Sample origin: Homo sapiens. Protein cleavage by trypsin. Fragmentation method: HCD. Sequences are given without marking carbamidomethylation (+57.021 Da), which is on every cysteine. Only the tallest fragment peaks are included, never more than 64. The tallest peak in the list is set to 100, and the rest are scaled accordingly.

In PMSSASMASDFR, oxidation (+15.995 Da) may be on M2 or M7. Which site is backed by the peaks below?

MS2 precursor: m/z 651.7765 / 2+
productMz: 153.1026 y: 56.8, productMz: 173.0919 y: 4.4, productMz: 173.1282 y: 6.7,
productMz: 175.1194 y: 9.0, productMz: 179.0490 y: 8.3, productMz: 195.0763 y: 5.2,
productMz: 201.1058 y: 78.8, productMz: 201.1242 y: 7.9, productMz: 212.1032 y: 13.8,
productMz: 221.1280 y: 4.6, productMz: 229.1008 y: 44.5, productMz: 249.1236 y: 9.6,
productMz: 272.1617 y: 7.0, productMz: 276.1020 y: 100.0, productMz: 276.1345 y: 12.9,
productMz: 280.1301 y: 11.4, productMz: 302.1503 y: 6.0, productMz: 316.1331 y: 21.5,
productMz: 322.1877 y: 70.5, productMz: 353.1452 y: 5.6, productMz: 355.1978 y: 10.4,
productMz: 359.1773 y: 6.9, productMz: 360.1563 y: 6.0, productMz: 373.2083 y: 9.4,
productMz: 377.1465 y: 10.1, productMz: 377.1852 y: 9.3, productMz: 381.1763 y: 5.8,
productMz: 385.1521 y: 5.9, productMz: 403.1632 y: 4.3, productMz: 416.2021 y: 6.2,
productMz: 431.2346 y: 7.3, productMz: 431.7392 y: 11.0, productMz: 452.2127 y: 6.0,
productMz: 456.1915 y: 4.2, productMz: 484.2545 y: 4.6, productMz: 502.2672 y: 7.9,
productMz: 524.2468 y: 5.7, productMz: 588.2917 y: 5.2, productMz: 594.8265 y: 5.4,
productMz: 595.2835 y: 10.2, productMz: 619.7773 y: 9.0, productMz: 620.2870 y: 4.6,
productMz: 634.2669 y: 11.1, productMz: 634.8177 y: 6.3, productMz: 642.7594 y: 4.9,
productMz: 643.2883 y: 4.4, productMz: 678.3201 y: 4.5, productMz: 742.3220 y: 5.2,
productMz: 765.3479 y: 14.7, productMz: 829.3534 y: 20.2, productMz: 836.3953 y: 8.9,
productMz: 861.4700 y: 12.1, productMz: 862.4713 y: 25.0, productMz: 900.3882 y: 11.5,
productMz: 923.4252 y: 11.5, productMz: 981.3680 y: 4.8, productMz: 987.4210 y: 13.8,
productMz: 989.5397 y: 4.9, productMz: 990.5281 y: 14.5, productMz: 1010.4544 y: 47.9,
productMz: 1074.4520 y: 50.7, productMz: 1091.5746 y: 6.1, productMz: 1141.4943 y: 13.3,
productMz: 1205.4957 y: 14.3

The modification is on M7: PMSSASM(ox)ASDFR. M7 fits b2 at 229.1008, b3 at 316.1331 and y10 at 1074.4520; the alternative, M2, fails to.

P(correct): 99%
Identified fragments: 175.1194 -> y1, 201.1058 -> a2, 229.1008 -> b2, 316.1331 -> b3, 322.1877 -> y2, 377.1465 -> int MSSA, 385.1521 -> b4-H2O, 403.1632 -> b4, 456.1915 -> b5-H2O, 524.2468 -> y4, 595.2835 -> y5, 619.7773 -> parent-CH4SO^2, 678.3201 -> y6-CH4SO, 742.3220 -> y6, 765.3479 -> y7-CH4SO, 829.3534 -> y7, 836.3953 -> y8-CH4SO, 900.3882 -> y8, 923.4252 -> y9-CH4SO, 981.3680 -> b10, 987.4210 -> y9, 1010.4544 -> y10-CH4SO, 1074.4520 -> y10, 1141.4943 -> y11-CH4SO, 1205.4957 -> y11